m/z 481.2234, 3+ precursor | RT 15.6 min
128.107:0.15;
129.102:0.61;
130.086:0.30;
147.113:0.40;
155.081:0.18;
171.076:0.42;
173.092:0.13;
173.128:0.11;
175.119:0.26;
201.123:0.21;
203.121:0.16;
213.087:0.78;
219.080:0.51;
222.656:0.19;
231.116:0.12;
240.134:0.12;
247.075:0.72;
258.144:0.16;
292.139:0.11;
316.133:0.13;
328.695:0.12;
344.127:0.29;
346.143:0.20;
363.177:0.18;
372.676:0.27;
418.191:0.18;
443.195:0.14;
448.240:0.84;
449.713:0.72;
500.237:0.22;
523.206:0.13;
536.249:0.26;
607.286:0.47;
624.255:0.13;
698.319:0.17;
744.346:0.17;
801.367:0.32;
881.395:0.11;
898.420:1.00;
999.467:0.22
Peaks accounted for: y8 = 898.420, b2 = 213.087, y8++ = 449.713, internal N[Deamidated]M = 247.075, y1-H2O = 129.102, internal N[Deamidated]M-CO = 219.080, y5 = 607.286, y1 = 147.113, y7 = 801.367, y1-NH3 = 130.086, b3 = 344.127, y6++ = 372.676, y4 = 536.249, y9++ = 500.237, y9 = 999.467, internal VT = 201.123, internal N[Deamidated]MV = 346.143, b8++ = 418.191, internal PGHA = 363.177, internal PG = 155.081, y6 = 744.346, b7 = 698.319, internal MV-CO = 203.121, y2-NH3 = 258.144, b4 = 443.195, internal PGHAC[Carbamidomethyl]T = 624.255, internal PGHAC[Carbamidomethyl] = 523.206, a3 = 316.133, internal MV = 231.116, internal PGH = 292.139, y8-NH3 = 881.395, internal VT-CO = 173.128
Possible identities:
1) PN[Deamidated]MVTPGHAC[Carbamidomethyl]TQK (prob. 0.99)
Formula: C59H96N18O20S2
Calculated mass: 1440.6490 Da
Precursor mass error: -0.4 ppm
Matched intensity: 81%
Backbone bonds with an ion: 9 of 12
Protein match: Fructose-bisphosphate aldolase A (ALDOA, P04075)
Protein positions: 231-243
Taxon: Homo sapiens
Precursor neutral mass: 1440.648 Da

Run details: The biological source of the sample is Homo sapiens. The sample: clinical group: histologically normal; time: adult; material: CD4+ T cells; extract: basic reversed-phase peptide fractionation; method: basic reversed-phase fractionation, LTQ Orbitrap Elite; fraction: 20. The digest was prepared with trypsin. Fragmentation | HCD.